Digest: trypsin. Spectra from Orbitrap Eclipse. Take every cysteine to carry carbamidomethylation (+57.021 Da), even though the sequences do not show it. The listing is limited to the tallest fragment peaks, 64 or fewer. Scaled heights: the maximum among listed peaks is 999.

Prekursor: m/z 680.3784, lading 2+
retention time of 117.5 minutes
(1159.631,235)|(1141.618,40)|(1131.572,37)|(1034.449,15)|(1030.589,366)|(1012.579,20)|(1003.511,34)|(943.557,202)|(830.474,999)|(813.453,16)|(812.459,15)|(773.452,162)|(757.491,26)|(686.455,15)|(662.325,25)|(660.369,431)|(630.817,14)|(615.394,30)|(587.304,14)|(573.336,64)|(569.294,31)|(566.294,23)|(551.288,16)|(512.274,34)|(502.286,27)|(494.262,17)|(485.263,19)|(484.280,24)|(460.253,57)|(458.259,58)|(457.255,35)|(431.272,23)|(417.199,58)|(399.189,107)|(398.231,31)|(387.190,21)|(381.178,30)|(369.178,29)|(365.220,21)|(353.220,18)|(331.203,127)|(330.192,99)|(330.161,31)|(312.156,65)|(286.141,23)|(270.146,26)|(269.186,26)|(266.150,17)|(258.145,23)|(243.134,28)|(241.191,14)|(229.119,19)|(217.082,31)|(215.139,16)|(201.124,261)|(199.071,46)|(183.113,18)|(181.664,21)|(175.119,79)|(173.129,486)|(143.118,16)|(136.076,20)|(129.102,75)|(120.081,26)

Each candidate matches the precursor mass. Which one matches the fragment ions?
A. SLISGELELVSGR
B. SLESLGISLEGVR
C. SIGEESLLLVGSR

SLESLGISLEGVR, labeled B. Matched b and y ions by option: 7 for A, 12 for B and 6 for C.

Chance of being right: 0.99
Fragment annotation: {"173.129": "a2+", "175.119": "y1+", "183.113": "b2-H2O+", "199.071": "internal-ES-H2O", "201.124": "b2+", "215.139": "internal-LE-CO", "217.082": "internal-ES", "243.134": "internal-LE", "258.145": "internal-SLG", "286.141": "internal-EGV", "312.156": "b3-H2O+", "387.190": "internal-ESLG", "399.189": "b4-H2O+", "417.199": "b4+", "460.253": "y4+", "512.274": "b5-H2O+", "569.294": "b6-H2O+", "573.336": "y5+", "587.304": "b6+", "660.369": "y6+", "773.452": "y7+", "812.459": "y8-H2O+", "813.453": "y8-NH3+", "830.474": "y8+", "943.557": "y9+", "1012.579": "y10-H2O+", "1030.589": "y10+", "1141.618": "y11-H2O+", "1159.631": "y11+"}